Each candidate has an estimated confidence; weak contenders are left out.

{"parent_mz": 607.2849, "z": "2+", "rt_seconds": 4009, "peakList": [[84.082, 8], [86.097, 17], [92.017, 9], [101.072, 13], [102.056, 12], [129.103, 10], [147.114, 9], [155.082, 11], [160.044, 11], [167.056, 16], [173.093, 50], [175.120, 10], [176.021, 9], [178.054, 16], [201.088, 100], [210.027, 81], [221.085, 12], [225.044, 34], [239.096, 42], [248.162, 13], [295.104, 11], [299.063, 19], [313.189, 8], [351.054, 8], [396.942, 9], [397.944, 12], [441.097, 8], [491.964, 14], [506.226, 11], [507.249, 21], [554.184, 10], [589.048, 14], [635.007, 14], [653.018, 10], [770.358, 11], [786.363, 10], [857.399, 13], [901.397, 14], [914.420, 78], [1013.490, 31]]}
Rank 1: LAQMAETYMR
Confidence: 90%
Calculated mass: 1212.5631 Da; Observed mass: 1212.555 Da; Stretches of unproven order: L1-Q3, A5-M9
Assigned peaks:
y1	175.120
y6	770.358
y7	901.397
b3	313.189
y8-H2O^2+	506.226
imm. L/I	86.097
imm. Q	101.072
imm. E	102.056

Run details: The peptides result from digestion with trypsin. What were the spectra measured on? Q Exactive.